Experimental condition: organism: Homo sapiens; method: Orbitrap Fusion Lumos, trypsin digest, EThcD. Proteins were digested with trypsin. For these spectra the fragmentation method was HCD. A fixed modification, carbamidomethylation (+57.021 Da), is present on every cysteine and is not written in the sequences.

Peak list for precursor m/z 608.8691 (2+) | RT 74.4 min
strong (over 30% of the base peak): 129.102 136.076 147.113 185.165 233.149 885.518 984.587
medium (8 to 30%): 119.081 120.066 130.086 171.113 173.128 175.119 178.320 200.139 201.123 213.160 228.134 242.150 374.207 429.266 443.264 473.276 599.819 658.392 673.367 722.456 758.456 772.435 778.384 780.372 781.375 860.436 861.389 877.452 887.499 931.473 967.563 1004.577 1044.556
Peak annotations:
984.587  b9
885.518  b8
185.165  a2
136.076  imm. Y
233.149  y2
213.160  b2
473.276  internal PLYV
1004.577  y9
374.207  internal PLY
120.066  y1
443.264  b8(2+)
967.563  b9-NH3
200.139  internal LN-CO
228.134  internal LN
722.456  b7
Hits:
1. VLNGKPLYVIT, probability 0.99
Elemental formula: C58H97N13O15
Monoisotopic mass: 1215.7227 Da
Precursor mass error: +0.8 ppm
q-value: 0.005
Order not shown by the fragments: V1-L2, N3-L7